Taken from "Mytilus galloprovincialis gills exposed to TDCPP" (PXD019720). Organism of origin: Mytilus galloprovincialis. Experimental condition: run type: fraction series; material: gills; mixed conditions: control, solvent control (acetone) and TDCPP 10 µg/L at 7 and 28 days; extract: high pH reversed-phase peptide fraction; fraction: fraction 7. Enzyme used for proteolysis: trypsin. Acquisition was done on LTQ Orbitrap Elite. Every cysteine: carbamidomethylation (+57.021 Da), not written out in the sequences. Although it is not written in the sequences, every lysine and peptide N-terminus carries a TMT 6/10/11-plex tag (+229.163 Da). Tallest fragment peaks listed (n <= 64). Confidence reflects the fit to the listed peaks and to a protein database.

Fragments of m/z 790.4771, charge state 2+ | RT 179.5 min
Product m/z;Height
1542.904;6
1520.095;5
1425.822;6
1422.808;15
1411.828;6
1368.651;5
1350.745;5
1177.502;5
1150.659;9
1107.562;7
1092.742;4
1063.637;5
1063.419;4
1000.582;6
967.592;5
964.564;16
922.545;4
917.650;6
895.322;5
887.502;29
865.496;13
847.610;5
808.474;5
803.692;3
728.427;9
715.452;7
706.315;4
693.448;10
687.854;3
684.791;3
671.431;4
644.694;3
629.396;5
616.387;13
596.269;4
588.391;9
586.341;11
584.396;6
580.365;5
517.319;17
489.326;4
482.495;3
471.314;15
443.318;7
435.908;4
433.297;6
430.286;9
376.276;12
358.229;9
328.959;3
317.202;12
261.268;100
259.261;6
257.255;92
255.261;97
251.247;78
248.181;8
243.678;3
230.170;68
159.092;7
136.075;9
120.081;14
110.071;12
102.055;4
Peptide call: SLSVVGDLFGK
Chance of being right: 99%
PTMs: only the fixed ones
Theoretical neutral mass: 1578.9387 Da
Precursor mass error: +0.6 ppm
Cleavages seen: 10 of 10
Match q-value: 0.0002
Organism: Mytilus galloprovincialis
Peak assignments: 376.276 is y1 +K, 433.297 is y2 +G, 580.365 is y3 +F, 693.448 is y4 +L, 808.474 is y5 +D, 865.496 is y6 +G, 964.564 is y7 +V, 1063.637 is y8 +V, 1150.659 is y9 +S, 317.202 is b1 +S, 430.286 is b2 +L, 517.319 is b3 +S, 616.387 is b4 +V, 715.452 is b5 +V, 887.502 is b7 +GD, 1000.582 is b8 +L, 489.326 is a3, 588.391 is a4, 120.081 is imm. F, 230.170 is intact tag